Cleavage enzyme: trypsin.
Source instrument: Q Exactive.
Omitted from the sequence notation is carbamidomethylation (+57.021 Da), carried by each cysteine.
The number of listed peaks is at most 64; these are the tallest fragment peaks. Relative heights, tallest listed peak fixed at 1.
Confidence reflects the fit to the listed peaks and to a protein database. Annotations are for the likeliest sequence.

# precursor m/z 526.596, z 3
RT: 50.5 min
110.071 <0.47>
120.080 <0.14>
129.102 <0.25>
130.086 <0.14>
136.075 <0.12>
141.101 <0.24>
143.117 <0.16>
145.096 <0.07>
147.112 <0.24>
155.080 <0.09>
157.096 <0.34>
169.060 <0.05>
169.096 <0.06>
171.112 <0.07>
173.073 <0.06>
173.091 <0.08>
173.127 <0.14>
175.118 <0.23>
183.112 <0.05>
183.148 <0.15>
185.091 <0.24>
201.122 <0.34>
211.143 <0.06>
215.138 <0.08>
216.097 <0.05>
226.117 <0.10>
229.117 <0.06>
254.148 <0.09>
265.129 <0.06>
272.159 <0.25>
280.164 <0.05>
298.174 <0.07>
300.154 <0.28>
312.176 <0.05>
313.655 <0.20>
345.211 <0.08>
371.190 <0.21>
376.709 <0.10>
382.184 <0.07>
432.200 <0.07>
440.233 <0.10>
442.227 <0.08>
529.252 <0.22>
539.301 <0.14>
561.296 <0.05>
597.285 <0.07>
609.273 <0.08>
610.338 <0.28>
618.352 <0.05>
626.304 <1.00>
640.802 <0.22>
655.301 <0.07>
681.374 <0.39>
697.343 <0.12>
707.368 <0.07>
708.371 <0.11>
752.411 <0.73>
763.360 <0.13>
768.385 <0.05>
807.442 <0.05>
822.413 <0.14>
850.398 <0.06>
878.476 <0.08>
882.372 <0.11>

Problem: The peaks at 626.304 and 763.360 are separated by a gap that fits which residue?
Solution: Gap of 137.056 observed, consistent with residue mass 137.059 for histidine (H).

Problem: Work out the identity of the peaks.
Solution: 110.07 = H immonium | 157.10 = a2 | 175.12 = y1 | 185.09 = b2 | 265.13 = y4²⁺ | 280.16 = b3-H2O | 298.17 = b3 | 313.66 = y5²⁺ | 382.18 = y6²⁺ | 432.20 = y3 | 529.25 = y4 | 597.29 = y10²⁺ | 609.27 = y5-NH3 | 626.30 = y5 | 640.80 = y11²⁺ | 697.34 = y12²⁺ | 763.36 = y6

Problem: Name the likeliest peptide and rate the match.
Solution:
1) SPLSTESLHPPPCR | 0.99

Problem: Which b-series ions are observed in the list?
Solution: b2 and b3.